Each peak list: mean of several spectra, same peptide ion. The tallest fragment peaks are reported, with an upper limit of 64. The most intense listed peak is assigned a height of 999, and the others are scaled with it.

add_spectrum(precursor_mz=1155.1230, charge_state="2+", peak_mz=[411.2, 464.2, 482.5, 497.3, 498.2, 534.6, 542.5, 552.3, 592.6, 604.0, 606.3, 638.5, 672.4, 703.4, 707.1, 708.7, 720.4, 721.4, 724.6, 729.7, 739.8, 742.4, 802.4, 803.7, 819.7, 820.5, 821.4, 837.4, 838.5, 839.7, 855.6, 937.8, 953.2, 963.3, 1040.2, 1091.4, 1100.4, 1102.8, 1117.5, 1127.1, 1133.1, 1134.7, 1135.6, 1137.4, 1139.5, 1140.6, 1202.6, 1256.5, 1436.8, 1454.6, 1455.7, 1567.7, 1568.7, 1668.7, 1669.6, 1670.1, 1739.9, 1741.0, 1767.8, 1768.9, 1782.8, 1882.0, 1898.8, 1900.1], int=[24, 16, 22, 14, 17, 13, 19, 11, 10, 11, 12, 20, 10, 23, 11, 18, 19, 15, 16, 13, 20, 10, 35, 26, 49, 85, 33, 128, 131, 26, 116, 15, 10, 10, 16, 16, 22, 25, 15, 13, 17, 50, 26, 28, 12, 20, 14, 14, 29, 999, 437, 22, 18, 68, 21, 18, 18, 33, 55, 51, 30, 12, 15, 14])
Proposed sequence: LNQSVVTIPTVGFNVETVTYK (prob. 0.90)
Modifications: none | Formula: C105H169N25O33 | Calculated monoisotopic mass: 2308.2315 Da | Explained intensity: 70% | Bond coverage: 6 of 20 | Organism: Schizosaccharomyces pombe
Assignments: {"1454.6": "y13", "1455.7": "y13 iso1", "838.5": "b8-17", "837.4": "b8-18", "855.6": "b8", "1668.7": "y15", "1767.8": "y16", "1768.9": "y16 iso1", "1134.7": "b11-18", "1782.8": "b17-17", "1436.8": "y13-18", "411.2": "y3", "1100.4": "y9", "1567.7": "y14", "1669.6": "y15 iso1", "1568.7": "y14 iso1"}

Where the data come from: Sample species: Schizosaccharomyces pombe. Method used for fragmentation: CID. Low-resolution MS/MS; allow 0.5 m/z on fragment masses.